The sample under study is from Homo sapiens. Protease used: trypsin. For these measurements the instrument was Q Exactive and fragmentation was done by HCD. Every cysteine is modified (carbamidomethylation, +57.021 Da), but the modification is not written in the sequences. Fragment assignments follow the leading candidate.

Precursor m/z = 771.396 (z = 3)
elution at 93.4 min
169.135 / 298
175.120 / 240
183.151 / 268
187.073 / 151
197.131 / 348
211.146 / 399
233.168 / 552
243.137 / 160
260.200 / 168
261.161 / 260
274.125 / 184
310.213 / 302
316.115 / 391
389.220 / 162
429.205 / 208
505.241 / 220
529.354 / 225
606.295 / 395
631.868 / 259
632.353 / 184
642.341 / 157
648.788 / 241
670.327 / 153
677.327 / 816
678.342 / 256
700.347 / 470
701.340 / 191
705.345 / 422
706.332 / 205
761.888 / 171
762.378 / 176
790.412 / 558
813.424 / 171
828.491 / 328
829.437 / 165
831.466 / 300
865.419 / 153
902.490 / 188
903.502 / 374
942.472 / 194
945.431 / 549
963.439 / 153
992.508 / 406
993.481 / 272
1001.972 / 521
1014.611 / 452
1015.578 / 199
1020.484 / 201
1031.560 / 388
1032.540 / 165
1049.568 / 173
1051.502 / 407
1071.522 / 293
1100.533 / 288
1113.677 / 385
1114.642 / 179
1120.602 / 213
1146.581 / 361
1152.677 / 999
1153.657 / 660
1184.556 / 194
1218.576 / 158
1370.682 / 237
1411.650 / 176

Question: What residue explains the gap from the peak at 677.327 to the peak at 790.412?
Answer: The gap is 113.085, which matches leucine or isoleucine (L/I), residue mass 113.084.

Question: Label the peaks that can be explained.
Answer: 175.120 = y1 +R, 505.241 = y5, 606.295 = y6 +T, 677.327 = y7 +A, 790.412 = y8 +I, 903.502 = y9 +L, 1031.560 = y11 +GA, 1146.581 = y12 +D, 1370.682 = y14 +SH, 865.419 = y17^2+ +MDI, 945.431 = y18^2+ +C, 1001.972 = y19^2+ +I, 1051.502 = y20^2+ +V, 701.340 = y20^3+, 211.146 = b2 +LP, 310.213 = b3 +V, 942.472 = b8, 705.345 = b13^2+, 761.888 = b14^2+ +L, 993.481 = y19-NH3^2+, 183.151 = a2

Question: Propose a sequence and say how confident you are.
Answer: LPVICMDISHDGALIATGSADR (confidence 99%)